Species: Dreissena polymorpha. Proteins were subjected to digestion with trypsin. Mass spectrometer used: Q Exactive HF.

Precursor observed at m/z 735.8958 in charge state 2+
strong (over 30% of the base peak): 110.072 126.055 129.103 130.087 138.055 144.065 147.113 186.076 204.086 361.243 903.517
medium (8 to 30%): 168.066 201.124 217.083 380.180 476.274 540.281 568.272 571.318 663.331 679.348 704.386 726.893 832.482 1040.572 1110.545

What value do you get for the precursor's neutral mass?
1469.777 Da, which is the difference m/z − 1.00728 multiplied by 2.

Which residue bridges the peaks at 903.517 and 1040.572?
Observed difference: 137.055. Matching residue: histidine (H). Residue mass: 137.059.

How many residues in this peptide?
The peptide has 13 residues.

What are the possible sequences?
ISETHAKVEDTLK
Match confidence: 99%
Also possible: n/a

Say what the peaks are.
- 147.11: y1
- 129.10: y1-H2O
- 110.07: immonium H
- 903.52: y8
- 130.09: y1-NH3
- 361.24: y3
- 832.48: y7
- 726.89: precursor-H2O²⁺
- 1110.55: b10
- 540.28: a5
- 679.35: y12²⁺
- 1040.57: y9
- 704.39: y6
- 201.12: b2
- 571.32: y10²⁺
- 568.27: b5
- 217.08: SE internal
- 476.27: y4

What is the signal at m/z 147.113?
m/z 147.113: y1, the last residue (K), charge 1+.